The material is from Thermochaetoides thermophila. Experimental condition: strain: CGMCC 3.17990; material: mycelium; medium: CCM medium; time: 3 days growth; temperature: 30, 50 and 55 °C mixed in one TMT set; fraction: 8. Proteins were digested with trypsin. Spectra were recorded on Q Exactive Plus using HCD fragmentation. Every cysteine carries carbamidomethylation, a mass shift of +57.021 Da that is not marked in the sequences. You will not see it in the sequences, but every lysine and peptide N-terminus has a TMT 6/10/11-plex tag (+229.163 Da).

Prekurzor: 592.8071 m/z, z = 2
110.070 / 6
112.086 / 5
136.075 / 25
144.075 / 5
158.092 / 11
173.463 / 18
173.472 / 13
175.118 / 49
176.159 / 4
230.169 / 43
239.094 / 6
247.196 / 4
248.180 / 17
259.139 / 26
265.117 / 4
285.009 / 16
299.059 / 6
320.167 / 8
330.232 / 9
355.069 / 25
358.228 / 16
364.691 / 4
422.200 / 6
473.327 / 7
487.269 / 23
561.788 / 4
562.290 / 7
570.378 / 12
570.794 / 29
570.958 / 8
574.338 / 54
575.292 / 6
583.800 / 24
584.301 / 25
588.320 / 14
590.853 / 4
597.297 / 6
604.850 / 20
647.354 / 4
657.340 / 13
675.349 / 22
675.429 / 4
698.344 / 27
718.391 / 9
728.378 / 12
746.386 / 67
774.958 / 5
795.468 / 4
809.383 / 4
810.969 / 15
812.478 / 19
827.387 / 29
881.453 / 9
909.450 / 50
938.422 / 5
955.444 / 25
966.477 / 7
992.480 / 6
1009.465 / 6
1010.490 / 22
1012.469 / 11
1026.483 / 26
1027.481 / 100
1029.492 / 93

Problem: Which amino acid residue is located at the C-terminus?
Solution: Arginine, written R.

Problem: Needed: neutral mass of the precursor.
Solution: Result 1183.600 Da; calc: (m/z − 1.00728) × 2.

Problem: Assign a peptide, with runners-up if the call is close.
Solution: QETSAYTR
Estimated confidence: very strong

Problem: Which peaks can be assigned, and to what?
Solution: 112.086: immonium R-NH3, 136.075: immonium Y, 158.092: y1-NH3, 175.118: y1, 230.169: tag ion, 259.139: y2-NH3, 265.117: YT internal, 330.232: a1, 358.228: b1, 422.200: y3-NH3, 487.269: b2, 583.800: precursor-H2O++, 584.301: precursor-H2O++ iso1, 588.320: b3, 597.297: y5, 647.354: a4, 657.340: b4-H2O, 675.349: b4, 698.344: y6, 718.391: a5, 728.378: b5-H2O, 746.386: b5, 809.383: y7-H2O, 827.387: y7, 881.453: a6, 909.450: b6, 992.480: b7-H2O, 1010.490: b7